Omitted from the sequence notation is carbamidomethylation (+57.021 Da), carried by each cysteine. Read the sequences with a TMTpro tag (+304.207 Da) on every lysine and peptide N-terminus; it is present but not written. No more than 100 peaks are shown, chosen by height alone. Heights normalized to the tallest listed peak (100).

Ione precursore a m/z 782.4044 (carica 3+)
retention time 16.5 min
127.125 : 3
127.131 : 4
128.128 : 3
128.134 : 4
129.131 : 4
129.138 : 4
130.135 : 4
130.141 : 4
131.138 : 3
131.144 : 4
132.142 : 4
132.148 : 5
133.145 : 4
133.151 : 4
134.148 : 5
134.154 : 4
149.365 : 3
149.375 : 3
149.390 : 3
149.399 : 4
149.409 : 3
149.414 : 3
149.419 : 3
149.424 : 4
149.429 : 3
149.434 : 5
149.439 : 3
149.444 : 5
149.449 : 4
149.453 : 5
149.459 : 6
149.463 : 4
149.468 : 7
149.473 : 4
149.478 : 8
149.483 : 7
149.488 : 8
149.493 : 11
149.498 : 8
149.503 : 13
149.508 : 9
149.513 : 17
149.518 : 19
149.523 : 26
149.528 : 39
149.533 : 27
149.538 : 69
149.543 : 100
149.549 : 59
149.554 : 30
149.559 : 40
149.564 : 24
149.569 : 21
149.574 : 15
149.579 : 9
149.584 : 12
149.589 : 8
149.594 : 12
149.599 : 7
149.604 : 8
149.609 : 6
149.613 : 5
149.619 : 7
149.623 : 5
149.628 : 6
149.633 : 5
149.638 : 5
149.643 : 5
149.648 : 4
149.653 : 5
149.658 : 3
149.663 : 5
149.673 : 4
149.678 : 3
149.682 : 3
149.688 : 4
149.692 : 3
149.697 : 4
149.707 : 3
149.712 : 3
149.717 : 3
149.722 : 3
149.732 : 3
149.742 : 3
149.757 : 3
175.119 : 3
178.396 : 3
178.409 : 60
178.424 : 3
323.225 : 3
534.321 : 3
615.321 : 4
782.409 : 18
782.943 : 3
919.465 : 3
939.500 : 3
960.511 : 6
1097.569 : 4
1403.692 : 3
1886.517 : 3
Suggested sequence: TQLQENETHSQLTNLER (prob. 0.90)
Monoisotopic mass: 2344.1944 Da
Mass error: -1.3 ppm
Explained intensity: 10%
Species: Homo sapiens
Stretches of unproven order: T1-Q2, L3-T8, S10-E16
Assignments: 782.409 -> precursor+++ | 960.511 -> y8 | 132.148 -> reporter ion | 134.148 -> reporter ion | 131.144 -> reporter ion | 130.135 -> reporter ion | 129.131 -> reporter ion | 133.151 -> reporter ion | 129.138 -> reporter ion | 1097.569 -> y9 | 133.145 -> reporter ion | 132.142 -> reporter ion | 134.154 -> reporter ion | 128.134 -> reporter ion | 127.131 -> reporter ion | 130.141 -> reporter ion | 127.125 -> reporter ion | 175.119 -> y1 | 128.128 -> reporter ion | 534.321 -> b2 | 131.138 -> reporter ion

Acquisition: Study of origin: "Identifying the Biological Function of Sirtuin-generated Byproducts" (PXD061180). This one is from Homo sapiens. The sample: strain: HCT116; material: cell lysate; extract: soluble fraction after 48-58 °C heat gradient; multiplexed treatments: water control, O-acetyl-ADP-ribose, ADP-ribose, nicotinamide, NAD, AMP (1 mM each). Peptides were generated by digestion with trypsin. Peptides were fragmented with HCD and the spectra were recorded on Orbitrap Fusion Lumos.